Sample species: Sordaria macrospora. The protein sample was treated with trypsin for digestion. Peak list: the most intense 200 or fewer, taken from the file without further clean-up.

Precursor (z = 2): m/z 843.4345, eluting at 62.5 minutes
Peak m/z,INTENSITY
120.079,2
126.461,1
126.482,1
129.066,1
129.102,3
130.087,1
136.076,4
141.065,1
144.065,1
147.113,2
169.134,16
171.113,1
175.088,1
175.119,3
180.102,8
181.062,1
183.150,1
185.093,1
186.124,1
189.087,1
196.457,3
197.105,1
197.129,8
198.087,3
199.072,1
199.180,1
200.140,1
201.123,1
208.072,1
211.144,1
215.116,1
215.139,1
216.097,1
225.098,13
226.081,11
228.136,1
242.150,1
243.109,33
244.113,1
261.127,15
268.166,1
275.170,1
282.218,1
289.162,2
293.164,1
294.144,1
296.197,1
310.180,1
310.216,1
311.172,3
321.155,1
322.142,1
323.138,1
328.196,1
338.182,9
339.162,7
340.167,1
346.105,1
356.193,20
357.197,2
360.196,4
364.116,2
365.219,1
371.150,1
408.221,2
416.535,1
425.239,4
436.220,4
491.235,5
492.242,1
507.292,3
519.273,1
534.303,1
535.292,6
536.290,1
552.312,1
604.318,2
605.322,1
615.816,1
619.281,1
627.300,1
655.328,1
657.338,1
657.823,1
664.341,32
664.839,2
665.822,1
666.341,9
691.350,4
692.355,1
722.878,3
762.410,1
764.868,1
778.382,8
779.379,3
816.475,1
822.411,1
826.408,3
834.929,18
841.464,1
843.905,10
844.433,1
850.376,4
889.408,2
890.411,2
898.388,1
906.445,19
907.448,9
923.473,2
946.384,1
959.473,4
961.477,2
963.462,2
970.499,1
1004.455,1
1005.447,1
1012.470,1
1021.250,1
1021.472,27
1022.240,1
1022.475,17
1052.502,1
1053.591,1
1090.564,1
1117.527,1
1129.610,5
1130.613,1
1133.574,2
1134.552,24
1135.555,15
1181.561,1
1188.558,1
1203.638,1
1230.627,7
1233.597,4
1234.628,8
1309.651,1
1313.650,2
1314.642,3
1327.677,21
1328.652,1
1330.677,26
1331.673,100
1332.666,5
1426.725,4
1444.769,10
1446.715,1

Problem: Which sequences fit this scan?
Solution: QNLPVIDQSSLW[Oxidation]NR (highly likely, 90%)

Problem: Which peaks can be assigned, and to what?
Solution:
ion	m/z
PV-CO internal	169.134
y1	175.119
LP-CO internal	183.150
PV internal	197.129
QS-H2O internal	198.087
NL-CO internal	200.140
SL internal	201.123
LP internal	211.144
a2	215.116
QS internal	216.097
b2-H2O	225.098
b2-NH3	226.081
NL internal	228.136
b2	243.109
b2 isotope	244.113
y2	289.162
a3	328.196
b3-H2O	338.182
b3-NH3	339.162
b3-NH3 isotope	340.167
b3	356.193
b3 isotope	357.197
PVID internal	425.239
b4-NH3	436.220
y3	491.235
y3 isotope	492.242
b5-H2O	534.303
b5-NH3	535.292
b5-NH3 isotope	536.290
b5	552.312
y4	604.318
y4 isotope	605.322
y5	691.350
y5 isotope	692.355
b7-H2O	762.410
y6	778.382
y6 isotope	779.379
precursor-NH3++	834.929
y7-NH3	889.408
y7-NH3 isotope	890.411
y7	906.445
y7 isotope	907.448
y8	1021.472
y8 isotope	1022.475
y9-NH3	1117.527
y9	1134.552
y9 isotope	1135.555
y11-NH3	1313.650
y11	1330.677
y12-NH3	1426.725